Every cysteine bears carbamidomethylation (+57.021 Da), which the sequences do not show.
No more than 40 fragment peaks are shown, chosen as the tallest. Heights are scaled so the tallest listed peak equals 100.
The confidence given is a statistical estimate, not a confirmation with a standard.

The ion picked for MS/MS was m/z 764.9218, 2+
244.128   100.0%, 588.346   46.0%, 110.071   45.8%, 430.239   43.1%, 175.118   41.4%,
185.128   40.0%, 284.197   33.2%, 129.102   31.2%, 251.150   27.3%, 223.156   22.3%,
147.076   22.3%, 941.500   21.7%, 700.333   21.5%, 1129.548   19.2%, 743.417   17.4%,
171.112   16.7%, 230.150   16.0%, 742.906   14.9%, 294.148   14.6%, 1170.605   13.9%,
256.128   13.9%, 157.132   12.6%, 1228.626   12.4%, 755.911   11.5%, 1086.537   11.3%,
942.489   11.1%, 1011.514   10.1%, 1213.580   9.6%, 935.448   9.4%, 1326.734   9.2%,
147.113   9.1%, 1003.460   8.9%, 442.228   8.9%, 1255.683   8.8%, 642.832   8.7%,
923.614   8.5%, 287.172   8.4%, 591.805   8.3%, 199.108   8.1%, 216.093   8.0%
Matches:
#1 IAVVTADRDTQIAR [0.90]
Mods: none
Elemental formula: C64H113N21O22
Explained intensity: 37%
Backbone bonds with an ion: 6 of 13
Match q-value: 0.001
Species: Nitrospira moscoviensis
Precursor neutral mass: 1527.829 Da
Order taken from the database: I1-A2, V4-D7, R8-D9, T10-Q11, I12-A13
Peak annotations:
m/z 588.346: y5
m/z 430.239: y7++
m/z 175.118: y1
m/z 185.128: b2
m/z 284.197: b3
m/z 941.500: b9
m/z 1129.548: y10-NH3
m/z 1170.605: b11
m/z 157.132: a2
m/z 1228.626: y11-NH3
m/z 755.911: parent-H2O++

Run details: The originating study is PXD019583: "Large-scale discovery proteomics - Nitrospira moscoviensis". Organism of origin: Nitrospira moscoviensis. Sample conditions: run type: fraction series; strain: M-1; genome: NZ_CP011801.1; material: cells; medium: NOB mineral salts medium with nitrite; setting: membrane bioreactor, steady state; extract: soluble protein fraction, high pH reversed-phase fractionated; fraction: high pH fraction 3. Digested with trypsin. Recorded on Q Exactive.